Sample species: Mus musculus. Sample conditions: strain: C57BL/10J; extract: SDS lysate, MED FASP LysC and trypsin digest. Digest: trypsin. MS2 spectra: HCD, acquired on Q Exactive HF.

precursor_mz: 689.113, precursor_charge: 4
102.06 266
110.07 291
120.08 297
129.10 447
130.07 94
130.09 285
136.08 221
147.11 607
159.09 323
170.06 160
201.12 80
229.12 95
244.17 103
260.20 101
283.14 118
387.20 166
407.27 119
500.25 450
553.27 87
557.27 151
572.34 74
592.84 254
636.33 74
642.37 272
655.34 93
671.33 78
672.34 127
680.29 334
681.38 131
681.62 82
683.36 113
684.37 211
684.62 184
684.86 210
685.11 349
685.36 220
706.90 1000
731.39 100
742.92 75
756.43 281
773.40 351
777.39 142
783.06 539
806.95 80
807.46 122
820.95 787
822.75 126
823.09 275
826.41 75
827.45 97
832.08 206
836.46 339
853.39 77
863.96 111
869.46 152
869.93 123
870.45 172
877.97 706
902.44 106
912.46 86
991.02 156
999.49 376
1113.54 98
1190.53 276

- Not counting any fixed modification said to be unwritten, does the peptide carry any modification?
  No modifications to list.

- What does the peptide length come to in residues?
  23 amino acid residues.

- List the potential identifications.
    VRGRLYPWGVVEVENPEHNDFLK: 0.99

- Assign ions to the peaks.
  147.11 → y1+
260.20 → y2+
407.27 → y3+
636.33 → y5+
773.40 → y6+
387.20 → y6++
902.44 → y7+
999.49 → y8+
500.25 → y8++
1113.54 → y9+
557.27 → y9++
671.33 → y11++
592.84 → b10++
642.37 → b11++
706.90 → b12++
756.43 → b13++
820.95 → b14++
877.97 → b15++
991.02 → b17++
783.06 → b20+++
832.08 → b21+++
129.10 → y1-H2O+
130.09 → y1-NH3+
826.41 → y14-NH3++
869.46 → b15-NH3++
684.86 → precursor-NH3++++
201.12 → int. VE-CO
229.12 → int. VE
102.06 → imm(E)
110.07 → imm(H)
120.08 → imm(F)
136.08 → imm(Y)
159.09 → imm(W)
685.11 → precursor-NH3++++ 13C
685.36 → precursor-NH3++++ 13C2

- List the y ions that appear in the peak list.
  y1, y2, y3, y5, y6, y7, y8, y9 and y11.

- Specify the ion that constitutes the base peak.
  Ion: b12++. m/z: 706.90. Corresponds to the first 12 residues (VRGRLYPWGVVE), charge 2+.

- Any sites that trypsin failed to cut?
  Yes, 2: after R2 and R4.